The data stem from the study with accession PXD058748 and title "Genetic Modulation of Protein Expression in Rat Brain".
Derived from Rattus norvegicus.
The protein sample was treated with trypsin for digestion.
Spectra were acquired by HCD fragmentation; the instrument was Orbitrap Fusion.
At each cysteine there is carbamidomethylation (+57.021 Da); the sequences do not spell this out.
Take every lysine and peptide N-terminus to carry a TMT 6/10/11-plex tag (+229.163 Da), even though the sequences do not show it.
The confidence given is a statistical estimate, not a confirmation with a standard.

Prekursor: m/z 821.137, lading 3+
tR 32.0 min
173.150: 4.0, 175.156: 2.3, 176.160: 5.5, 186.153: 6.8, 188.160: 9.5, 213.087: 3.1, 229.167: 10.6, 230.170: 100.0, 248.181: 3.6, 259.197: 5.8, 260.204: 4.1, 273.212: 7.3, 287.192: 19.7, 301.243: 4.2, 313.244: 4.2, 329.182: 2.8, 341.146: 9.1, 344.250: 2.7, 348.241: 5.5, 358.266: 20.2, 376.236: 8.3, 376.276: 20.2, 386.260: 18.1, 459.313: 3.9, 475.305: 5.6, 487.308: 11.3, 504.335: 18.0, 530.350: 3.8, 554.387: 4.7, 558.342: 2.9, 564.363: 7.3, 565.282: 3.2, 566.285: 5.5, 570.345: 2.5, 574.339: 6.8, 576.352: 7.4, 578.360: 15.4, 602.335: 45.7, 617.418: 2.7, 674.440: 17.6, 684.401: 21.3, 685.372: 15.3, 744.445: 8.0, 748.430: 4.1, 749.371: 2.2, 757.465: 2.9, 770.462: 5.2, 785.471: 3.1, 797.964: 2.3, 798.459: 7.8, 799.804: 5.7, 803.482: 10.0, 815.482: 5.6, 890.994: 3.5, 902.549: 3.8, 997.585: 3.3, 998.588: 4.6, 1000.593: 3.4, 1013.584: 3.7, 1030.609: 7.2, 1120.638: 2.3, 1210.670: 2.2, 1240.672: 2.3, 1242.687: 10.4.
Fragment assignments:
376.28 → y(1) +K
504.34 → y(2) +Q
617.42 → y(3) +I
674.44 → y(4) +G
803.48 → y(5) +E
902.55 → y(6) +V
1030.61 → y(7) +Q
1242.69 → y(9) +PD
287.19 → b(1) +G
386.26 → b(2) +V
487.31 → b(3) +T
602.34 → b(4) +D
749.37 → b(5) +M[+15.9949]
785.47 → y(5)-H2O
1013.58 → y(7)-NH3
685.37 → b(5)-CH4SO
798.46 → b(6)-CH4SO
259.20 → a(1)
358.27 → a(2)
459.31 → a(3)
574.34 → a(4)
799.80 → parent-CH4SO+++
341.15 → int. PDQ
570.35 → int. KPD
230.17 → tag ion
What it could be:
1) GVTDM[+15.9949]IKPDQVEGIQK [near certain]
Share of listed intensity explained: 64%
Backbone bonds with an ion: 13 of 15
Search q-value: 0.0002
Precursor neutral mass: 2460.389 Da